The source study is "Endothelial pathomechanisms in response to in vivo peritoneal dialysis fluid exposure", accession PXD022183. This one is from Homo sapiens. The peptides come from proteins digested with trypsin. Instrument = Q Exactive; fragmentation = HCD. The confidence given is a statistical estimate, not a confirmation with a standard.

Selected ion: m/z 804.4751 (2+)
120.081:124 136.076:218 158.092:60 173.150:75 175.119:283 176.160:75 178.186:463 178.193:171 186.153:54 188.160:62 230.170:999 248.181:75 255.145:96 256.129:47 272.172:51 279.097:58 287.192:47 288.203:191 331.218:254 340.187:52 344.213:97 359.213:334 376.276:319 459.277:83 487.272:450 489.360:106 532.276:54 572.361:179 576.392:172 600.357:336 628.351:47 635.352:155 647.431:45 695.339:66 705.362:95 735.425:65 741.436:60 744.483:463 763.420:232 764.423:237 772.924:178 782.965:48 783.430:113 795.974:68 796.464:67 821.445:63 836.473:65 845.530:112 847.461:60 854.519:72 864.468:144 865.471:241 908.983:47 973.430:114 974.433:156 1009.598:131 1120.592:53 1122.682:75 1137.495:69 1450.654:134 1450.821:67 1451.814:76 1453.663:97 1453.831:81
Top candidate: [TMT6plex]-EQLYTPASLK[TMT6plex] [almost certain, 99%]
PTMs: a TMT 6/10/11-plex tag on the N-terminus and a TMT 6/10/11-plex tag on K10 | Elemental formula: C68[13C]8H124N14[15N]2O21 | Intensity explained: 49% | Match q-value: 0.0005 | Source protein: OX-2 membrane glycoprotein (CD200, P41217) | Organism: Homo sapiens
What each peak is: 230.170 = tag ion, 744.483 = y5, 487.272 = b2, 600.357 = b3, 359.213 = b1, 376.276 = y1, 331.218 = a1, 763.420 = b4, 136.076 = imm Y, 572.361 = a3, 576.392 = y3, 864.468 = b5, 845.530 = y6, 489.360 = y2, 459.277 = a2, 836.473 = a5, 735.425 = a4, 256.129 = internal-PAS, 647.431 = y4